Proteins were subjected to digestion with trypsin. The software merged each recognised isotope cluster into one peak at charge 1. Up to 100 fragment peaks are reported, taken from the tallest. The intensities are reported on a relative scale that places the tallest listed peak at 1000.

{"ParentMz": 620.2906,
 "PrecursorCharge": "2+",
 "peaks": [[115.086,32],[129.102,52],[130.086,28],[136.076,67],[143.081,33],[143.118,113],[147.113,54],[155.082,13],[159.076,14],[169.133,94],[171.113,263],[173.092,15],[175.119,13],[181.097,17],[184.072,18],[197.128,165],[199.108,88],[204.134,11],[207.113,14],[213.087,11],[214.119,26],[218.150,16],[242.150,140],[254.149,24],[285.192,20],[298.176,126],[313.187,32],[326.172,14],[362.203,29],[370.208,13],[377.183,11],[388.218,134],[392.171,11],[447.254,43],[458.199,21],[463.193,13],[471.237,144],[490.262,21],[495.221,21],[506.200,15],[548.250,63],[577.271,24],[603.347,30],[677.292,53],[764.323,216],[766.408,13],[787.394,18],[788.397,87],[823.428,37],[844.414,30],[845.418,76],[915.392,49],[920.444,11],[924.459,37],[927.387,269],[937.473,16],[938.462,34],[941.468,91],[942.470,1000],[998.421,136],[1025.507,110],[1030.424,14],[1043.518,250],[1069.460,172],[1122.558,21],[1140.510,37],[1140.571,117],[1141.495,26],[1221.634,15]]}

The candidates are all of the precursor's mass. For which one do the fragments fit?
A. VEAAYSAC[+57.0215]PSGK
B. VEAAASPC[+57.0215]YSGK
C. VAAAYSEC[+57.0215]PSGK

Choose C, VAAAYSEC[+57.0215]PSGK. The b and y ions that match come to 5 for A, 3 for B and 12 for C.

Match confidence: high, 90%
Annotated peaks: 147.113 -> y1; 204.134 -> y2; 388.218 -> y4; 548.250 -> y5; 677.292 -> y6; 764.323 -> y7; 927.387 -> y8; 998.421 -> y9; 1069.460 -> y10; 171.113 -> b2; 242.150 -> b3; 313.187 -> b4; 129.102 -> y1-H2O; 130.086 -> y1-NH3; 370.208 -> y4-H2O; 143.118 -> a2; 285.192 -> a4; 214.119 -> internal AAA; 377.183 -> internal AAAY; 136.076 -> Y immonium